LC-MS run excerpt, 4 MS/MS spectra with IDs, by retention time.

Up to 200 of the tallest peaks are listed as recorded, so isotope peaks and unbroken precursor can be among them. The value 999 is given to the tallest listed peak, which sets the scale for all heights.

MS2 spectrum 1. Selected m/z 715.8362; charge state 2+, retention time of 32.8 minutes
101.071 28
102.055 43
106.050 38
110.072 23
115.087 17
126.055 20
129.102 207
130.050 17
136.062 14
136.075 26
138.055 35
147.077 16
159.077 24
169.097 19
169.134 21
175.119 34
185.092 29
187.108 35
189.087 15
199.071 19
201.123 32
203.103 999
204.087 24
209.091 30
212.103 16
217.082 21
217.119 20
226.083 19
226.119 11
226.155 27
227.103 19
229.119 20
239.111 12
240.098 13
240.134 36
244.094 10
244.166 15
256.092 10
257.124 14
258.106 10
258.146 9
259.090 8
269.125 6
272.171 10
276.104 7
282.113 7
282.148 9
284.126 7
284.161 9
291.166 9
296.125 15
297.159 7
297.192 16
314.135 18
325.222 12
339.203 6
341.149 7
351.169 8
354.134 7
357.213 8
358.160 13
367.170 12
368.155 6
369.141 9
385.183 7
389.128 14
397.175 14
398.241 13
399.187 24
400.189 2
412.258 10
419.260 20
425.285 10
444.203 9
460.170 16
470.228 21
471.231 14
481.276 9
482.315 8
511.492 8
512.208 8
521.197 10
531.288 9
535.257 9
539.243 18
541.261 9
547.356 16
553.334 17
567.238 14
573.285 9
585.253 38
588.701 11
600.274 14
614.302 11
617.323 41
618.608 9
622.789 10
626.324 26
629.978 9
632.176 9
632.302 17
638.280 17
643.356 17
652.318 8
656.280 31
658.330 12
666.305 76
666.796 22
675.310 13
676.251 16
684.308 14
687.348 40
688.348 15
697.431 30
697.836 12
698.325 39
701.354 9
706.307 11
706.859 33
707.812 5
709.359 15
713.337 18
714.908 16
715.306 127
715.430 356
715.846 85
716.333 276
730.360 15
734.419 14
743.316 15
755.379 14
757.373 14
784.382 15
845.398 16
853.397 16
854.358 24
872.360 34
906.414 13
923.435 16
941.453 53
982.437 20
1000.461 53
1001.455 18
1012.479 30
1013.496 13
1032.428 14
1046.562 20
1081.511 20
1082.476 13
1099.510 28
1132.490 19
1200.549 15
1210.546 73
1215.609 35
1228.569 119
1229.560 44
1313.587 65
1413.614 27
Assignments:
m/z 106.050: y1 +S
m/z 203.103: y2 +P
m/z 666.305: y13²⁺
m/z 229.119: b2 +VE
m/z 357.213: b3 +K
m/z 553.334: b5 +PV
m/z 755.379: b7 +SD
m/z 941.453: b9 +AD
m/z 1012.479: b10 +A
m/z 1099.510: b11 +S
m/z 1228.569: b12 +E
m/z 185.092: y2-H2O
m/z 314.135: y3-H2O
m/z 1313.587: y13-H2O
m/z 339.203: b3-H2O
m/z 923.435: b9-H2O
m/z 1081.511: b11-H2O
m/z 541.261: b11-H2O²⁺
m/z 1210.546: b12-H2O
m/z 201.123: a2
m/z 159.077: AS internal
m/z 169.097: VS-H2O internal
m/z 187.108: VS internal
m/z 189.087: SE-CO internal
m/z 199.071: SE-H2O internal
m/z 209.091: EP-H2O internal
m/z 217.082: SE internal
m/z 226.155: KP internal
m/z 227.103: EP internal
m/z 240.134: EK-H2O internal
m/z 258.106: ADA internal
m/z 258.146: EK internal
m/z 284.161: PVS internal
m/z 325.222: KPV internal
m/z 389.128: SDAD internal
m/z 399.187: PVSD internal
m/z 412.258: KPVS internal
m/z 470.228: PVSDA internal
m/z 585.253: PVSDAD internal
m/z 102.055: imm E
m/z 400.189: PVSD internal iso1
m/z 471.231: PVSDA internal iso1
First choice: VEKPVSDADASEPS
Confidence: high
Alternatives: nothing close
Modifications: none
Precursor mass error: +0.4 ppm
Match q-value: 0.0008
Taxon: Mus musculus

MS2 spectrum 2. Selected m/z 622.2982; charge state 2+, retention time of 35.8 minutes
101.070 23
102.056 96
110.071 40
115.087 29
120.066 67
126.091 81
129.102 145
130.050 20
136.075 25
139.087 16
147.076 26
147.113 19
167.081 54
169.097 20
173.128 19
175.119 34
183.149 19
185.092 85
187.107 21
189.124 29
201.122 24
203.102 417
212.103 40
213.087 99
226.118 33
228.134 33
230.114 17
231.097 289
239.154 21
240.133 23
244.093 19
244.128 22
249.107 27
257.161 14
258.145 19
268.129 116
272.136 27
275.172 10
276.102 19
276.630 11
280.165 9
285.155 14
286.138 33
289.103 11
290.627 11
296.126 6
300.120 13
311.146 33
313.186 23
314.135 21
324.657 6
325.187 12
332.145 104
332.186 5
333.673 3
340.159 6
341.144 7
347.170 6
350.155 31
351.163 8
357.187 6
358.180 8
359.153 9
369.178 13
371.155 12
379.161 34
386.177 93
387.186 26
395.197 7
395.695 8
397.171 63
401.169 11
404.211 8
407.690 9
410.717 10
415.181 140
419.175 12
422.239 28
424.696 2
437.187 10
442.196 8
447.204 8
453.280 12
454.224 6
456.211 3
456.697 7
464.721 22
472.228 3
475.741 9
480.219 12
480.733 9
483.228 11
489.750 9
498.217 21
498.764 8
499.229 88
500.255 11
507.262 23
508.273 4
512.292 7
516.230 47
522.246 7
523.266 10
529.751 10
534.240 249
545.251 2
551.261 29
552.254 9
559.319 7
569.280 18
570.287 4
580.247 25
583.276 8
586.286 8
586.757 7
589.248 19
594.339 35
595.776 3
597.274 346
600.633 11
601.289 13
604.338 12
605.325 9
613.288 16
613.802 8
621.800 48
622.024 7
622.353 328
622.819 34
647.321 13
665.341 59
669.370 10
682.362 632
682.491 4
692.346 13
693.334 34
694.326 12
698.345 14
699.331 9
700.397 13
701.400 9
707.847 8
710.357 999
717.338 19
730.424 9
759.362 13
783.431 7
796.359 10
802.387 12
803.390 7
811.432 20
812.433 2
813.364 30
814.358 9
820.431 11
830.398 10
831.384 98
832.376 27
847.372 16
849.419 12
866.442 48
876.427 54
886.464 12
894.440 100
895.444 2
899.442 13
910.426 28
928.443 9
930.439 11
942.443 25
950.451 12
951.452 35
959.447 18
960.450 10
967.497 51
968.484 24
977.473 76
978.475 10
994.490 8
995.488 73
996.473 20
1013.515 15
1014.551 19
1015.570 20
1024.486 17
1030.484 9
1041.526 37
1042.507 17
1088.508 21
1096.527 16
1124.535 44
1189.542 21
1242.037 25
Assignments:
m/z 120.066: y1 +T
m/z 249.107: y2 +E
m/z 350.155: y3 +T
m/z 437.187: y4 +S
m/z 534.240: y5 +P
m/z 647.321: y6 +L
m/z 272.136: b2 +RD
m/z 386.177: b3 +N
m/z 483.228: b4 +P
m/z 597.274: b5 +N
m/z 710.357: b6 +L
m/z 404.211: b7²⁺ +P
m/z 894.440: b8 +S
m/z 995.488: b9 +T
m/z 1124.535: b10 +E
m/z 102.056: y1-H2O
m/z 231.097: y2-H2O
m/z 332.145: y3-H2O
m/z 419.175: y4-H2O
m/z 516.230: y5-H2O
m/z 580.247: b5-NH3
m/z 290.627: b5-NH3²⁺
m/z 692.346: b6-H2O
m/z 693.334: b6-NH3
m/z 347.170: b6-NH3²⁺
m/z 395.695: b7-NH3²⁺
m/z 876.427: b8-H2O
m/z 977.473: b9-H2O
m/z 358.180: a3
m/z 569.280: a5
m/z 682.362: a6
m/z 866.442: a8
m/z 967.497: a9
m/z 613.288: precursor-H2O²⁺
m/z 167.081: PS-H2O internal
m/z 185.092: PS internal
m/z 212.103: NP internal
m/z 228.134: NL internal
m/z 268.129: PST-H2O internal
m/z 286.138: PST internal
m/z 325.187: PNL internal
m/z 415.181: PSTE internal
m/z 422.239: PNLP internal
m/z 570.287: a5 iso1
m/z 895.444: b8 iso1
m/z 978.475: b9-H2O iso1
First choice: RDNPNLPSTET
Confidence: high
Alternatives: nothing close
Modifications: none
Precursor mass error: -1.8 ppm
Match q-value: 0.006
Taxon: Mus musculus

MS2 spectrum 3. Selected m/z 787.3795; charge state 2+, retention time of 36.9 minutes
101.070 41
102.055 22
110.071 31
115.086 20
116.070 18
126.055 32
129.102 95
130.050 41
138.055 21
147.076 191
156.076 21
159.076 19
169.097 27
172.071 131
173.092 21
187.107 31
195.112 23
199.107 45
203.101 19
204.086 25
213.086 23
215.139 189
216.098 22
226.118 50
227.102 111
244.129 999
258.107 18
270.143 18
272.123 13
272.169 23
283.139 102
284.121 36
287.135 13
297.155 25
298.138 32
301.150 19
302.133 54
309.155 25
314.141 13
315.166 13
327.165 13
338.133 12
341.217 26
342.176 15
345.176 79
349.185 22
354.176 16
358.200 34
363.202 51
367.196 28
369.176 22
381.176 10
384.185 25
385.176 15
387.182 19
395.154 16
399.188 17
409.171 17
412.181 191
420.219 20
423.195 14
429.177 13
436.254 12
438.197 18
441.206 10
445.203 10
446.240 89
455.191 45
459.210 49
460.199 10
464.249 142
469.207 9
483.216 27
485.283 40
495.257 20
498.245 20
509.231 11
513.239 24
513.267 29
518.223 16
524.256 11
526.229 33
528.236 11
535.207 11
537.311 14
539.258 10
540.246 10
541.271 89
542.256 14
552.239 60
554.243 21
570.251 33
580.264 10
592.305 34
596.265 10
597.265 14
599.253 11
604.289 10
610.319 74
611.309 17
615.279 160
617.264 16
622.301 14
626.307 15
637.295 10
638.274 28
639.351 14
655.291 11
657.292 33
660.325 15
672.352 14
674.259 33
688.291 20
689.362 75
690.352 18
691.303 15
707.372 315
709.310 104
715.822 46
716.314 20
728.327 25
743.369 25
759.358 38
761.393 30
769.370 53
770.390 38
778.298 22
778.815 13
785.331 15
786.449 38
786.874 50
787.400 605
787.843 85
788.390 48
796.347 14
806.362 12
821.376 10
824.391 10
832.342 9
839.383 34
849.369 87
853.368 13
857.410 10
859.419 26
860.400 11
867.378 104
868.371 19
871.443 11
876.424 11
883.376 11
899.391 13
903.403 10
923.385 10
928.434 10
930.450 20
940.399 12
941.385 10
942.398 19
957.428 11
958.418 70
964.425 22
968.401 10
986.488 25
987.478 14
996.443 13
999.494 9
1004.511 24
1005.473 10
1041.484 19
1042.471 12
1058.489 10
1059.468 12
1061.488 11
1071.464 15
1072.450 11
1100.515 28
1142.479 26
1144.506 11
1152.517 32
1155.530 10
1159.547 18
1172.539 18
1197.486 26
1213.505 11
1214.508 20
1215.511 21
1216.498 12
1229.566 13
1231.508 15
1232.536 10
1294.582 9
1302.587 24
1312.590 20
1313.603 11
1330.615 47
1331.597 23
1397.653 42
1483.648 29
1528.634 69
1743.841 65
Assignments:
m/z 147.076: y1 +Q
m/z 244.129: y2 +P
m/z 345.176: y3 +T
m/z 513.267: y5 +PA
m/z 610.319: y6 +P
m/z 707.372: y7 +P
m/z 1004.511: y10 +PEA
m/z 159.076: b2 +SA
m/z 441.206: b5 +PGQ
m/z 570.251: b6 +E
m/z 796.347: b8 +PE
m/z 867.378: b9 +A
m/z 964.425: b10 +P
m/z 1061.488: b11 +P
m/z 1229.566: b13 +PA
m/z 1330.615: b14 +T
m/z 130.050: y1-NH3
m/z 226.118: y2-H2O
m/z 227.102: y2-NH3
m/z 327.165: y3-H2O
m/z 399.188: y4-NH3
m/z 495.257: y5-H2O
m/z 592.305: y6-H2O
m/z 689.362: y7-H2O
m/z 690.352: y7-NH3
m/z 986.488: y10-H2O
m/z 987.478: y10-NH3
m/z 1397.653: y14-H2O
m/z 423.195: b5-H2O
m/z 552.239: b6-H2O
m/z 849.369: b9-H2O
m/z 542.256: a6
m/z 839.383: a9
m/z 169.097: AP internal
m/z 173.092: AT internal
m/z 195.112: PP internal
m/z 199.107: TP internal
m/z 258.107: QE internal
m/z 270.143: PAT internal
m/z 283.139: PGQ internal
m/z 298.138: PEA internal
m/z 354.176: APGQ internal
m/z 363.202: APPP internal
m/z 367.196: PPAT internal
m/z 412.181: PGQE internal
m/z 464.249: PPPAT internal
m/z 509.231: PGQEP internal
m/z 638.274: PGQEPE internal
m/z 101.070: imm Q
m/z 102.055: imm E
First choice: SAPGQEPEAPPPATPQ
Confidence: fairly high
Alternatives: nothing close
Modifications: none
Precursor mass error: +1.6 ppm
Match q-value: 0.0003
Taxon: Mus musculus

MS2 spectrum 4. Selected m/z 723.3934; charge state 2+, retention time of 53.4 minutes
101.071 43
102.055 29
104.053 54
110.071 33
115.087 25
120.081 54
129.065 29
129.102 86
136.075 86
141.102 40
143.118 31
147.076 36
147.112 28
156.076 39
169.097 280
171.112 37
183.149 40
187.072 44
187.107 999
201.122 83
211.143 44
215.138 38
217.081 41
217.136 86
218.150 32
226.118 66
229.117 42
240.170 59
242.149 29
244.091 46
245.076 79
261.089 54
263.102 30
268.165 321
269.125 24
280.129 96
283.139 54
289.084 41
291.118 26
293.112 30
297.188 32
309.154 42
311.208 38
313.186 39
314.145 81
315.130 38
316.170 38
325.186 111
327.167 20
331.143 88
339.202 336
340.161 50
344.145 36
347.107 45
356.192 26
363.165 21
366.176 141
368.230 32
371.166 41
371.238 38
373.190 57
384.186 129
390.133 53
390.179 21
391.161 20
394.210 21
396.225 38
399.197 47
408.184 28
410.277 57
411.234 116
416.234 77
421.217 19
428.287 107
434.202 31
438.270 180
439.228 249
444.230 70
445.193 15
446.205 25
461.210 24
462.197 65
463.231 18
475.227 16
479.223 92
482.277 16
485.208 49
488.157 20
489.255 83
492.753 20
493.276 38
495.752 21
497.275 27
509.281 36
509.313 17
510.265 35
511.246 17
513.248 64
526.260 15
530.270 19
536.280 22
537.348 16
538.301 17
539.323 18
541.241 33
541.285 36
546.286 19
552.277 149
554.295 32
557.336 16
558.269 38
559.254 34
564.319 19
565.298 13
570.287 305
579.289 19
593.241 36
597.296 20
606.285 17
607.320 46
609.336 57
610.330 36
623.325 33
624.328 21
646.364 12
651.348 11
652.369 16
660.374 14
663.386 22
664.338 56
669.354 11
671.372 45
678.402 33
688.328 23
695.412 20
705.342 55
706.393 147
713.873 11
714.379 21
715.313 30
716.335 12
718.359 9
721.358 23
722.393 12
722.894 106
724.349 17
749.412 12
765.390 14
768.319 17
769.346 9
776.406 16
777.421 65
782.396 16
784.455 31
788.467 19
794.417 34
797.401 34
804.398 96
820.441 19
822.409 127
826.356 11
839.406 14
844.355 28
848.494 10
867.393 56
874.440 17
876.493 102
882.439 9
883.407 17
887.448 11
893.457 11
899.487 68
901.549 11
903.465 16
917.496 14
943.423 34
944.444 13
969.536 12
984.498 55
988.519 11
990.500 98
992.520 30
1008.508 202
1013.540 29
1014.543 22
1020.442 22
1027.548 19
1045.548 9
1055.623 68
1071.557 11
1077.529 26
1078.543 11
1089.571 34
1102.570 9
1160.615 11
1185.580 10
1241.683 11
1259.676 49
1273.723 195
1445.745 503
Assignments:
m/z 187.107: y2 +PA
m/z 570.287: y7
m/z 669.354: y8 +V
m/z 1008.508: y13
m/z 171.112: b2 +AV
m/z 268.165: b3 +P
m/z 339.202: b4 +A
m/z 438.270: b5 +V
m/z 663.386: b8 +PGA
m/z 777.421: b10 +GG
m/z 876.493: b11 +V
m/z 1259.676: b16
m/z 169.097: y2-H2O
m/z 327.167: y4-H2O
m/z 552.277: y7-H2O
m/z 651.348: y8-H2O
m/z 765.390: y10-H2O
m/z 990.500: y13-H2O
m/z 1089.571: y14-H2O
m/z 143.118: a2
m/z 240.170: a3
m/z 311.208: a4
m/z 410.277: a5
m/z 848.494: a11
m/z 714.379: precursor-H2O²⁺
m/z 226.118: PGA internal
m/z 283.139: PGAG internal
m/z 325.186: AVPG internal
m/z 340.161: PGAGG internal
m/z 384.186: PGAGT internal
m/z 439.228: PGAGGV internal
m/z 493.276: PAVPGA internal
First choice: AVPAVPGAGGVPGAGTPA
Confidence: fairly high
Alternatives: nothing close
Modifications: none
Precursor mass error: +3.3 ppm
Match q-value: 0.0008

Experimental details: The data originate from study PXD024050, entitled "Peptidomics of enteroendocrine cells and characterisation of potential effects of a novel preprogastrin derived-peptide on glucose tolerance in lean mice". The material is from Mus musculus. Peptidomics of mouse enteroendocrine cells (FACS-purified NeuroD1/YFP-positive cells), gastrointestinal tissue and primary intestinal culture supernatants to identify novel gut-derived peptides. Designs include regional comparison along the gut, basal versus forskolin/IBMX/glucose-stimulated secretion, and lean versus high fat diet-fed mice. Selected candidate peptides were then tested in vivo for effects on glucose tolerance. Keep in mind that nobody digested this sample with a protease before measuring it. What were the spectra measured on? Q Exactive.